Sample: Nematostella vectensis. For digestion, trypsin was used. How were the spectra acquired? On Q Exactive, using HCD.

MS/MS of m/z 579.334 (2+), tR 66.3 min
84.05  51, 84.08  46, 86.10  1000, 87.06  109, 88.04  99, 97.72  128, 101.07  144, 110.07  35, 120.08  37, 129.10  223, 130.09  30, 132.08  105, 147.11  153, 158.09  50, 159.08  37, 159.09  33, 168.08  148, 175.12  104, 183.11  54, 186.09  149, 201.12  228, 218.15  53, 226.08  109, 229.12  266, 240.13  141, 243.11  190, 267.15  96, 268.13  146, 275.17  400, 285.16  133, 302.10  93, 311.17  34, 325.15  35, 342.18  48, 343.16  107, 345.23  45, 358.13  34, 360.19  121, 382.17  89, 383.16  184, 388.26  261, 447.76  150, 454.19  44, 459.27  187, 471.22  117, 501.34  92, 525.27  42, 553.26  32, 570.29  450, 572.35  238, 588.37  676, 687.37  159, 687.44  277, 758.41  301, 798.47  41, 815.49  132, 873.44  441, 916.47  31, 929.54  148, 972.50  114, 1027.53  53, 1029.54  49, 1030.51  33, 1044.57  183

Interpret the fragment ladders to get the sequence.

A neutral mass of 1156.653 Da follows from the precursor at m/z 579.334 with charge 2+.

With water plus a proton (19.018) as the starting point, the y ladder from the C-terminus reads:
y1 147.11: +128.09 = K
y2 218.15: +71.04 = A
y3 275.17: +57.02 = G
y4 388.26: +113.09 = L/I
y5 501.34: +113.08 = L/I
y6 588.37: +87.03 = S
y7 687.44: +99.07 = V
y8 815.49: +128.05 = Q
y9 929.54: +114.05 = N
y10 1044.57: +115.03 = D
Step from the last y ion to MH+: 113.09 = L/I

b ladder, read from the N-terminal end, beginning with a proton (1.007):
b2 229.12: +228.11 = perhaps D + L/I, or E + V, or M + P (order unknown)
b3 343.16: +114.04 = N
b4 471.22: +128.06 = Q
b5 570.29: +99.07 = V

The peptide assignment is LDNQVSIIGAK, for which the calculated mass is 1156.645 Da. The mass differences alone cannot distinguish L from I.

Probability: 0.99
Peak annotations: Imm-Q-17 84.05, Imm-K-17 84.08, Imm-L/I 86.10, Imm-N 87.06, Imm-D 88.04, Imm-Q 101.07, y(1)-18 129.10, y(1)-17 130.09, y(1) 147.11, a(2) 201.12, y(2) 218.15, b(2) 229.12, internal NQ 243.11, y(3) 275.17, b(3)-18 325.15, internal NQV 342.18, b(3) 343.16, internal DNQ 358.13, y(4) 388.26, b(4) 471.22, y(5) 501.34, b(5)-17 553.26, b(5) 570.29, y(6) 588.37, y(7) 687.44, y(8)-17 798.47, y(8) 815.49, y(9) 929.54, y(10)-17 1027.53, y(10) 1044.57